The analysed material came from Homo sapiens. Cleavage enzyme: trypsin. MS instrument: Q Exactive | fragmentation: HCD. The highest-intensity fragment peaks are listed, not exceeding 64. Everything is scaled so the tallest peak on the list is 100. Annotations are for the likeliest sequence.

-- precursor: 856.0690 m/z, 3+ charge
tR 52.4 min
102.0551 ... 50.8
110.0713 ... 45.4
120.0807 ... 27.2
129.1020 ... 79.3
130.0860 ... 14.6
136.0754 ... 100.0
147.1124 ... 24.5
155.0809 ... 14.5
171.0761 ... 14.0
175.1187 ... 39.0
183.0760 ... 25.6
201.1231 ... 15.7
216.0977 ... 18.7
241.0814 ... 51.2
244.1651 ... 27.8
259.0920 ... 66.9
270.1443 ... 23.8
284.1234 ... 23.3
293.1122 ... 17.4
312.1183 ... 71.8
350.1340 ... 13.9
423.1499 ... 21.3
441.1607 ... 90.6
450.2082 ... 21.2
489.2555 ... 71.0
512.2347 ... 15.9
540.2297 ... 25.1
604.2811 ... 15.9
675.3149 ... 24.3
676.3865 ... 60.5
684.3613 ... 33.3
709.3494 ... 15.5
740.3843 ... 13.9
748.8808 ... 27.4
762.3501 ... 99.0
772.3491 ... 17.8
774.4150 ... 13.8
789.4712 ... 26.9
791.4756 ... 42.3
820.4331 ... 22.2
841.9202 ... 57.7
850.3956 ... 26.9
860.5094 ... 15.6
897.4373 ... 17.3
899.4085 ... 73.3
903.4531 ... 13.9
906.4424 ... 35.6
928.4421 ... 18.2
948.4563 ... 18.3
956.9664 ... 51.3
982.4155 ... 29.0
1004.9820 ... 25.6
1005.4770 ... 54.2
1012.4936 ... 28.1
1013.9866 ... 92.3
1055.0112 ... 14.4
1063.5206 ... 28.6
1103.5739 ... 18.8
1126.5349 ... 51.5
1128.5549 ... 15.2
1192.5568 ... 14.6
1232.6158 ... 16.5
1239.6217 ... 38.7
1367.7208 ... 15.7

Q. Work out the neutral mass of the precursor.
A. Result 2565.185 Da; calc: (m/z − 1.00728) × 3.

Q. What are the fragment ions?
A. 762.3501 (y6), 1013.9866 (y16(2+)), 441.1607 (b4), 899.4085 (y7), 312.1183 (b3), 489.2555 (y3), 259.0920 (internal EE), 841.9202 (y13(2+)), 1005.4770 (y16-NH3(2+)), 1126.5349 (y9), 956.9664 (y15(2+)), 241.0814 (internal EE-H2O), 102.0551 (imm(E)), 110.0713 (imm(H)), 175.1187 (y1), 1239.6217 (y10), 906.4424 (y14(2+)), 684.3613 (y11(2+)), 1063.5206 (y17(2+)), 1012.4936 (y8), 748.8808 (y12(2+)), 850.3956 (parent-NH3(3+)), 183.0760 (b2), 1004.9820 (y16-H2O(2+)), 540.2297 (b5), 675.3149 (y5), 284.1234 (a3), 423.1499 (b4-H2O), 450.2082 (y7(2+)), 216.0977 (internal NT), 948.4563 (y15-NH3(2+)), 897.4373 (y14-H2O(2+)), 512.2347 (a5), 604.2811 (y4), 1367.7208 (y11), 1192.5568 (y19(2+)), 155.0809 (a2), 1055.0112 (y17-NH3(2+))

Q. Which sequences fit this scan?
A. [Gln->pyro-Glu]-QAEEVNTEWEKLNLHSADWQR
ID confidence: 99%

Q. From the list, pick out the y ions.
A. y1, y3, y4, y5, y6, y7, y8, y9, y10, y11, y12, y13, y14, y15, y16, y17 and y19.

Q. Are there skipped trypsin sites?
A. After K11; 1 in total.

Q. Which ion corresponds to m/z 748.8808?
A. Identity of m/z 748.8808: y12(2+) - the last 12 residues (EKLNLHSADWQR), charge 2+.

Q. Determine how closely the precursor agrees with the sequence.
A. We calculate m/z 856.0701, so the error is -1.3 ppm.